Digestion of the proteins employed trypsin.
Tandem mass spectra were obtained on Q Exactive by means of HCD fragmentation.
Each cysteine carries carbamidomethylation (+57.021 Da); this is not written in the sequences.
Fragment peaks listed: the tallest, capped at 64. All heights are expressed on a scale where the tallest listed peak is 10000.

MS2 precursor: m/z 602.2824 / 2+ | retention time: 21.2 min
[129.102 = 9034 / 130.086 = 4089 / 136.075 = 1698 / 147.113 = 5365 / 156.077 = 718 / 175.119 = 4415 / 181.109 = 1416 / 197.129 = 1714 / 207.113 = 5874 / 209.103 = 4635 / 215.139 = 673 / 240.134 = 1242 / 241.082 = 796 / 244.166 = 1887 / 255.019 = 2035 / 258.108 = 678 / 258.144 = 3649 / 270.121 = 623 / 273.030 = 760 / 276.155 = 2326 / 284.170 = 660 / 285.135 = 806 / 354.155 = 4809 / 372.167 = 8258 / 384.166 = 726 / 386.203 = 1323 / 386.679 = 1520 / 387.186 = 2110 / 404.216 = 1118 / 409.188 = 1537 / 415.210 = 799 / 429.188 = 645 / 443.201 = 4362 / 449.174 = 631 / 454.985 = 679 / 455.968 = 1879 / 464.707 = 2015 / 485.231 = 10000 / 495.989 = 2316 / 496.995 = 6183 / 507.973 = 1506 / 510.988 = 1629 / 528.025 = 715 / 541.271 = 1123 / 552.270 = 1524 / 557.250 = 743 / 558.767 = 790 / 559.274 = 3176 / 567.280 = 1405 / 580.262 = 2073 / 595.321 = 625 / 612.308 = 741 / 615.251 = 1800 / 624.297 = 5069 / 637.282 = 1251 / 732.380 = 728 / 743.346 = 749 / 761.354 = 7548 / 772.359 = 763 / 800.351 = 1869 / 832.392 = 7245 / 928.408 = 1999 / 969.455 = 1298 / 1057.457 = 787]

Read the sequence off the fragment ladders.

Given a precursor m/z of 602.2824 and a charge of 2+, the neutral mass equals 1202.550 Da.

y ions read from the C-terminal end; the starting point is water plus a proton (19.018):
y1 147.113: +128.095 = K
y2 276.155: +129.042 = E
y3 404.216: +128.061 = Q
y4 567.280: +163.064 = Y
y5 624.297: +57.017 = G
y6 761.354: +137.057 = H
y7 832.392: +71.038 = A
y8 969.455: +137.063 = H
Last y ion to MH+: 234.10 = a gap that could be A + Y, or F + S, or H + P

Stepping through the b ions from the N-terminus, beginning from a proton (1.007):
b? 372.167: +371.160 = residues not identified by this step
b? 443.201: +71.034 = A
b? 580.262: +137.061 = H
b? 637.282: +57.020 = G
b? 800.351: +163.069 = Y
b? 928.408: +128.057 = Q
b? 1057.457: +129.049 = E
From the final b ion to the full peptide (MH+, water subtracted): 128.09 = K

From these steps alone: [234.10 Da]HAHGYQEK.

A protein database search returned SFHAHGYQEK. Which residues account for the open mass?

SF weighs 234.100, for the gap of 234.10.
Whole peptide: calculated 1202.547 Da, measured 1202.550.

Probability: 99%
Assigned peaks: y8++ (485.231), y1-H2O (129.102), b3 (372.167), y6 (761.354), y7 (832.392), a2 (207.113), y1 (147.113), y5 (624.297), b3-H2O (354.155), int(HA) (209.103), b4 (443.201), y1-NH3 (130.086), y2-H2O (258.144), y2 (276.155), y3-NH3 (387.186), b5 (580.262), b8++ (464.707), b8 (928.408), b7 (800.351), Imm-Y (136.075), a5 (552.270), int(HA-CO) (181.109), y4 (567.280), y3-H2O (386.203), y8 (969.455), b6 (637.282), y3 (404.216), int(FH) (285.135), a4 (415.210), y9++ (558.767), b9 (1057.457), a7 (772.359), y6-H2O (743.346), int(QE) (258.108), int(AHGY) (429.188)